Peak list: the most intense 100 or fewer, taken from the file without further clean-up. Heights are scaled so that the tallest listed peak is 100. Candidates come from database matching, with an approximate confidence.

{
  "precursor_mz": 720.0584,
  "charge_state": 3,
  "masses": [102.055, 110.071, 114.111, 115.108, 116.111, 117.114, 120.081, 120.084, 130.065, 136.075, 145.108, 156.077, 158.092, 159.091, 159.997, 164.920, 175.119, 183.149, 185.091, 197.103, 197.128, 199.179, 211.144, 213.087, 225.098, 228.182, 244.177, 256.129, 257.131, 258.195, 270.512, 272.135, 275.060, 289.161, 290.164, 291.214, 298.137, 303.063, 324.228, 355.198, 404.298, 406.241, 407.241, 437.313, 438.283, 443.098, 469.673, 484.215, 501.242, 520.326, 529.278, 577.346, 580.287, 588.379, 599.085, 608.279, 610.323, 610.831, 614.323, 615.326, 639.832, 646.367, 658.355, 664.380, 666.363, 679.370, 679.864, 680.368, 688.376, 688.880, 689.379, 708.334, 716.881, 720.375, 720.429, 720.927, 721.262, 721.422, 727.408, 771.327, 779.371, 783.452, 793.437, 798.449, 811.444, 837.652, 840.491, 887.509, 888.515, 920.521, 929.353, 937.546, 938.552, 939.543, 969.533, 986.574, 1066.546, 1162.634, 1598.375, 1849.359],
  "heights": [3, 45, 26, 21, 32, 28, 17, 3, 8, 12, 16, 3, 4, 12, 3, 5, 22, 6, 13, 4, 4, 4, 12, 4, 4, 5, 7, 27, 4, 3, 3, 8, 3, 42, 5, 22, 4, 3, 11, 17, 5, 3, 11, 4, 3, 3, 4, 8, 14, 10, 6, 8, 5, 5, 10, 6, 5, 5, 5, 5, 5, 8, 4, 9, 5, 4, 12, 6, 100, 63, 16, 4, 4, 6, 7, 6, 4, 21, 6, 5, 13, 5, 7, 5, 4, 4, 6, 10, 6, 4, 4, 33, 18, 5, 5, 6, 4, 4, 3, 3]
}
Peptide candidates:
1. (itraq4)-VYIGSFWSHPLLIPDNR, 99%
Molecular formula: C100[13C]3H152N25[15N]O25; Precursor error: +1.9 ppm; Order not fixed by the main ion series: W7-H9, P14-D15
Annotated peaks:
  175.119 y1
  289.161 y2
  501.242 y4
  614.323 y5
  727.408 y6
  840.491 y7
  937.546 y8
  244.177 b1
  407.241 b2
  520.326 b3
  577.346 b4
  664.380 b5
  811.444 b6
  158.092 y1-NH3
  272.135 y2-NH3
  484.215 y4-NH3
  355.198 y6-H2O 2+
  920.521 y8-NH3
  646.367 b5-H2O
  793.437 b6-H2O
  1066.546 b8-H2O
  783.452 a6
  183.149 internal-PL-CO
  185.091 internal-PD-CO
  197.103 internal-SH-CO
  211.144 internal-PL
  213.087 internal-PD
  225.098 internal-SH
  324.228 internal-PLL
  437.313 internal-PLLI
  110.071 imm H
  120.081 imm F
  136.075 imm Y
  159.091 imm W
  145.108 cleaved tag
  114.111 reporter
  115.108 reporter
  116.111 reporter
  117.114 reporter
  290.164 y2 iso1
  938.552 y8 iso1

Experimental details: The sample was obtained from Mus musculus. Sample conditions: material: sperm; itraq mix: Cmtm4 knockout and wild type. Protein digestion was performed with trypsin. Instrument for these spectra: Q Exactive.